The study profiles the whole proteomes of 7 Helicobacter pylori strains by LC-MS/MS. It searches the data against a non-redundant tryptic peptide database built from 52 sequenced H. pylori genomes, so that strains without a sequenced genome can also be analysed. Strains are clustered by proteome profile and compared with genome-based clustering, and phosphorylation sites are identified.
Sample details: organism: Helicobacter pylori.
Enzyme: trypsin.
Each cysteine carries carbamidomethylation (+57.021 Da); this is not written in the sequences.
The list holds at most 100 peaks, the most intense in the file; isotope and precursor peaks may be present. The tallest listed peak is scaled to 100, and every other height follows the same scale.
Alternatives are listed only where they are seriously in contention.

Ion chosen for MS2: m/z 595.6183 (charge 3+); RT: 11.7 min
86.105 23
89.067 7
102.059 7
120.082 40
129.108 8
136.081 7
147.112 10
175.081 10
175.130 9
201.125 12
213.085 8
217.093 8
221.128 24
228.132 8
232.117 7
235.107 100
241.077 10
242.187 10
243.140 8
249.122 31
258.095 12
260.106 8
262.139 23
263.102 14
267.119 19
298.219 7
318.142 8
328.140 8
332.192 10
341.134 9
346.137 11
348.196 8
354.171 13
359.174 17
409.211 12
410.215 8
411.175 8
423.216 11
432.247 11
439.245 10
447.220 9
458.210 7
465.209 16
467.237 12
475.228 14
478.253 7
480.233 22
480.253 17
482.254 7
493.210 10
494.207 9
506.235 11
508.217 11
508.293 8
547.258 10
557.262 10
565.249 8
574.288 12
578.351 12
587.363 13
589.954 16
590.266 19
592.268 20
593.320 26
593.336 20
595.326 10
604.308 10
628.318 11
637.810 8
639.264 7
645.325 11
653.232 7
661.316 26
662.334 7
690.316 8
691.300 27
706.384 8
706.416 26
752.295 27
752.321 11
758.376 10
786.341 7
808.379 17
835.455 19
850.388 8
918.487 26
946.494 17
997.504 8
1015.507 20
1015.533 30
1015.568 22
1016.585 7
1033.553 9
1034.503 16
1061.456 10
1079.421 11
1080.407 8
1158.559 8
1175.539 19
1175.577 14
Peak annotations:
147.112: y1
262.139: y2
409.211: y3
480.253: y4
593.336: y5
706.416: y6
835.455: y7
918.487: y8
1015.533: y9
1175.577: y10
263.102: b2
232.117: y4-17^2
1158.559: y10-17
346.137: b3-18
493.210: b4-18
592.268: b5-18
752.295: b6-18
1061.456: b9-18
235.107: a2
589.954: parent-17^3
447.220: internal IAFD
120.082: immonium F
Peptide candidates:
* DFTFVCPT[-18.0106]EIIAFDK: 70%
* DFT[-18.0106]FVCPTEIIAFDK: 20%
These differ only in where the modification sits.
Taxon: Helicobacter pylori